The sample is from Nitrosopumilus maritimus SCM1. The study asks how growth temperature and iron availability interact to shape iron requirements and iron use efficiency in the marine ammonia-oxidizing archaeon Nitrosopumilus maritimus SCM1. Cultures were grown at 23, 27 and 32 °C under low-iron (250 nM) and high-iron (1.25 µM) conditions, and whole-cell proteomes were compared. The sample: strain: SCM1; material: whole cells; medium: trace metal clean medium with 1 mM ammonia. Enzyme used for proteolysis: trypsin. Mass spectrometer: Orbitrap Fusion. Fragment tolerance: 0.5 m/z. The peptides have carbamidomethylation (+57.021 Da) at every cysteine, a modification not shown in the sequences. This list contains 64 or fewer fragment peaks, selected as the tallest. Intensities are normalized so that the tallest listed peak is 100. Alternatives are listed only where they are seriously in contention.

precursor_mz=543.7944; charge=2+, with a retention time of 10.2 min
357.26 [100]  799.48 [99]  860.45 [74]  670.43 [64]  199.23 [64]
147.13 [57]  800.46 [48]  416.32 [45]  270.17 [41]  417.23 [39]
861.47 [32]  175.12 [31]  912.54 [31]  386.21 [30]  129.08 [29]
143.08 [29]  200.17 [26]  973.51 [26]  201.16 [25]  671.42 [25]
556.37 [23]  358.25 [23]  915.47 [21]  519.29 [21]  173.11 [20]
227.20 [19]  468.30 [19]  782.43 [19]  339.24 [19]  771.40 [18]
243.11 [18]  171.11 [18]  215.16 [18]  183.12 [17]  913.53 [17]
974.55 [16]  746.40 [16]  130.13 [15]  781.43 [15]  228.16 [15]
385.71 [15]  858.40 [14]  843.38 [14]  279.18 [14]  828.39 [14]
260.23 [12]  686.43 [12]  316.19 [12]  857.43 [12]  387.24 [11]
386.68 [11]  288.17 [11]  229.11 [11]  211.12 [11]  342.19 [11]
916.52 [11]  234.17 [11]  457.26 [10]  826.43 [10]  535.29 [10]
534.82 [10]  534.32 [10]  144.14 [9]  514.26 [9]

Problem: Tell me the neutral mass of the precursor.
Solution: Result 1085.574 Da; calc: (m/z − 1.00728) × 2.

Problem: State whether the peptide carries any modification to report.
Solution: Modifications to report: none.

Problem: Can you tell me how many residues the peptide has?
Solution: The peptide is 10 residues long.

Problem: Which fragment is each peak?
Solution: 357.26 is y(3), 556.37 is y(5), 670.43 is y(6), 799.48 is y(7), 912.54 is y(8), 175.12 is b(2), 288.17 is b(3), 129.08 is y(1)-H2O, 339.24 is y(3)-H2O, 468.30 is y(4)-NH3, 781.43 is y(7)-H2O, 782.43 is y(7)-NH3, 270.17 is b(3)-H2O, 514.26 is b(5)-NH3, 147.13 is y(1) or a(2), 260.23 is y(2) or a(3), 534.82 is parent-H2O(2+), 358.25 is y(3) isotope, 671.42 is y(6) isotope, 800.46 is y(7) isotope, 913.53 is y(8) isotope

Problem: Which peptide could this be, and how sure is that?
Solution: SSLENAQPLK
Confidence: 99%

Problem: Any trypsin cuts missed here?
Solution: Zero.

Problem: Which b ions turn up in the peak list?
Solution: b2 and b3.

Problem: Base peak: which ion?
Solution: The peak at m/z 357.26 is y(3): the last 3 residues (PLK), charge 1+.

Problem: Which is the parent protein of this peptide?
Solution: Amidophosphoribosyltransferase (purF, A9A5G6), residues 95 to 104.